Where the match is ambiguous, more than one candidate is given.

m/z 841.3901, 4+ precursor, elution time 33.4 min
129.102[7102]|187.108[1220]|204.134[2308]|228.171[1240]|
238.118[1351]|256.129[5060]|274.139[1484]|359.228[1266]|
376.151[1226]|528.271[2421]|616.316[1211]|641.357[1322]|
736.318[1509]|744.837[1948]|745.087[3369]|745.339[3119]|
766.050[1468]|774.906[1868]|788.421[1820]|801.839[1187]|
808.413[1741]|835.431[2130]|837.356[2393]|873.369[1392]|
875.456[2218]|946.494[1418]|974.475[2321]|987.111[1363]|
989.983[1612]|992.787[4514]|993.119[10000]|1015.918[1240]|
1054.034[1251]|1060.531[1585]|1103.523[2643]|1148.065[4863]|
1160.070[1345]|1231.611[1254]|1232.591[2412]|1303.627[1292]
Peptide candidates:
#1 VSSLPYDVMNHREAEEMAAGNDASFLHICR	0.90
Elemental formula: C142H220N42O47S3; Theoretical neutral mass: 3361.5278 Da; Mass error: +1.0 ppm; Share of listed intensity explained: 47%; Protein match: DUF1015 domain-containing protein (Amuc_0704, B2UQ06); Taxon: Akkermansia muciniphila; Measured neutral mass: 3361.531 Da
Annotated peaks:
| m/z | ion |
|---|---|
| 993.119 | y(26)+++ iso1 |
| 256.129 | b(3)-H2O |
| 992.787 | y(26)+++ |
| 745.339 | y(14)-NH3++ iso1 |
| 528.271 | y(4) |
| 1232.591 | y(11) |
| 974.475 | b(9)-H2O |
| 875.456 | y(7) |
| 744.837 | y(14)-NH3++ |
| 788.421 | y(6) |
| 274.139 | b(3) |
| 946.494 | y(8) |
| 641.357 | y(5) |
| 1303.627 | y(12) |
| 376.151 | int. PYD |
| 187.108 | b(2) |

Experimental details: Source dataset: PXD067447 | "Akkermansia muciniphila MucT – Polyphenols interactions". Taxonomy: Akkermansia muciniphila ATCC BAA-835. Sample conditions: strain: MucT (ATCC BAA-835); material: cells; medium: basal medium; treatment: vehicle control; time: 21 h. The proteins had been digested by trypsin. Fragmentation was carried out by HCD, with Orbitrap Exploris 480 as the instrument.